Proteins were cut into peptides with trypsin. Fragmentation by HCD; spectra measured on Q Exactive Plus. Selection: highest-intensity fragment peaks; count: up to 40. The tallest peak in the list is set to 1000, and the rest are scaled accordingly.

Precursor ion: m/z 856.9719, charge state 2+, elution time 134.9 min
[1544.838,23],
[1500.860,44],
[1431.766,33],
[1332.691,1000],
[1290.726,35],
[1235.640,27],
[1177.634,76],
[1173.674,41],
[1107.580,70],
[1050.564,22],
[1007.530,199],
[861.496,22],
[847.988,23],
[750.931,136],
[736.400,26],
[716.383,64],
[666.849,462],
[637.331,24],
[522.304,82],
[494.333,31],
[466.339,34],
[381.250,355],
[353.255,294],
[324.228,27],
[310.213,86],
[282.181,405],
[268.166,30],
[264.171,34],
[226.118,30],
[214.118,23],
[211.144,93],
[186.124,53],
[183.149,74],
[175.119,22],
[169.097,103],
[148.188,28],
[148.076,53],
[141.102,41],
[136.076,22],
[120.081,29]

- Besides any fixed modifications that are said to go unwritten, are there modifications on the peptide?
  Yes, it bears deamidation on N12.

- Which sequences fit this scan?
  APLVPQGSQVVN(deam)SLFR (near certain, 99%)

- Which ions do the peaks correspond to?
  175.119: y1
522.304: y4
637.331: y5
736.400: y6
1050.564: y9
1107.580: y10
1235.640: y11
1332.691: y12
666.849: y12²⁺
1431.766: y13
716.383: y13²⁺
1544.838: y14
169.097: b2
282.181: b3
381.250: b4
264.171: b3-H2O
141.102: a2
353.255: a4
183.149: internal PL-CO
211.144: internal PL
226.118: internal PQ
310.213: internal PLV
120.081: imm. F

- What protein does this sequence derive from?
  Inositol-3-phosphate synthase (Inos, O97477), residues 472 to 487.

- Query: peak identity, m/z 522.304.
  The ion observed at m/z 522.304 is y4. It represents the last 4 residues (SLFR), charge 1+.

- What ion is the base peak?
  It is y12 at m/z 1332.691: the last 12 residues (PQGSQVVNSLFR), charge 1+.